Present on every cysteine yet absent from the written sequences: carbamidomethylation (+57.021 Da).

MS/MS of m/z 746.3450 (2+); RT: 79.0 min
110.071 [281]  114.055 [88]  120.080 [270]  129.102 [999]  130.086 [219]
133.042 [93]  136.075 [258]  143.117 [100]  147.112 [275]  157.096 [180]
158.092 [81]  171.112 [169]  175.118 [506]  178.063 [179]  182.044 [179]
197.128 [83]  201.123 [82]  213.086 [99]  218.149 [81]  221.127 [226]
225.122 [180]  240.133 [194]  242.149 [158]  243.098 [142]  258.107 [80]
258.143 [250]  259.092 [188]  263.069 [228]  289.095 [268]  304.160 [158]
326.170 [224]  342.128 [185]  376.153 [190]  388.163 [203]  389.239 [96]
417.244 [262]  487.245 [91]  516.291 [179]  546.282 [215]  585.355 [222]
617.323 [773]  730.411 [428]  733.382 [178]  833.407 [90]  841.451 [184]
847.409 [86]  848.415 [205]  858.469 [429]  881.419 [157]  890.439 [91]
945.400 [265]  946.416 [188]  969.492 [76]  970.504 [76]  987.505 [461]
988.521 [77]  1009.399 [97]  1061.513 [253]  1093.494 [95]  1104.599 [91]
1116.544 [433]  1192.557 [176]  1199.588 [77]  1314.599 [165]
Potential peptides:
#1 IDM(ox)EEQIAELER (0.90)
PTMs: oxidation on M3; Chemical formula: C61H102N16O25S; Explained intensity: 33%; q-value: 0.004; Species: Mytilus edulis
Fragment matches: y_1-NH3 158.092 | y_1 175.118 | a_2 201.123 | y_2 304.160 | b_3 376.153 | y_3 417.244 | y_4 546.282 | y_5 617.323 | y_6 730.411 | y_7 858.469 | b_8 946.416 | y_8-H2O 969.492 | y_8 987.505 | y_9 1116.544 | y_10-CH4SO 1199.588

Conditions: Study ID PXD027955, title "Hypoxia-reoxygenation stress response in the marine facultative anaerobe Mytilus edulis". The sample was obtained from Mytilus edulis. Conditions of this sample: material: digestive gland mitochondria; extract: phosphoprotein enrichment; treatment: hypoxia-reoxygenation (10 min anoxia, 15 min reoxygenation). Enzyme: trypsin. Instrument of acquisition: Q Exactive.